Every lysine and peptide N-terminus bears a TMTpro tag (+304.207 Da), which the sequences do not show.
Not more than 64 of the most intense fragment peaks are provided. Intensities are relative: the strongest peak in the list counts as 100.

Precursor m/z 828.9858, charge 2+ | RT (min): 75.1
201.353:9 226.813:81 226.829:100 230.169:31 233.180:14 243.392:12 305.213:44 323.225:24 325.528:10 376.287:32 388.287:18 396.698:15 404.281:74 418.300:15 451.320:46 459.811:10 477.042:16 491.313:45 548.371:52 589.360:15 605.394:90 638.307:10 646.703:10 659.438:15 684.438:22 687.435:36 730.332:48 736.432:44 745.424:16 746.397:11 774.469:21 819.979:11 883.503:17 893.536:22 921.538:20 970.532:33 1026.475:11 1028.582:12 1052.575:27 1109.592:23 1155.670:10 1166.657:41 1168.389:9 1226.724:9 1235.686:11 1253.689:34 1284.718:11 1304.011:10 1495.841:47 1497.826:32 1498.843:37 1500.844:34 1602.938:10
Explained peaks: 451.320 is y1, 548.371 is y2, 605.394 is y3, 736.432 is y4, 883.503 is y5, 970.532 is y6, 1166.657 is y8, 1253.689 is y9, 404.281 is b1, 491.313 is b2, 687.435 is b4, 774.469 is b5, 921.538 is b6, 1052.575 is b7, 1109.592 is b8, 1235.686 is y9-H2O, 376.287 is a1, 659.438 is a4, 893.536 is a6, 819.979 is p-H2O++, 305.213 is cleaved tag
Top hit: VSPVSFMGPK
Confidence: 99%
PTMs: only the fixed ones
Precursor error: +0.3 ppm
Explained intensity: 51%
Bond coverage: 8 of 9
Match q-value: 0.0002
Measured neutral mass: 1655.957 Da
Order not fixed by the main ion series: P3-V4

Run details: The biological material was derived from Bdellovibrio bacteriovorus HD100. Cell pellets boiled in SDS/DTT, SP3 cleanup, trypsin digestion, TMTpro 18-plex labelling with pooled reference, high-pH reversed-phase prefractionation into 9 pools, nano-LC C18 DDA on Orbitrap with HCD. Recorded for this sample: strain: HD100 and K-12 MG1655; material: cell pellet; genotype: wild type; medium: Ca/HEPES buffer. The sample was digested using trypsin. Instrument = Orbitrap Fusion Lumos.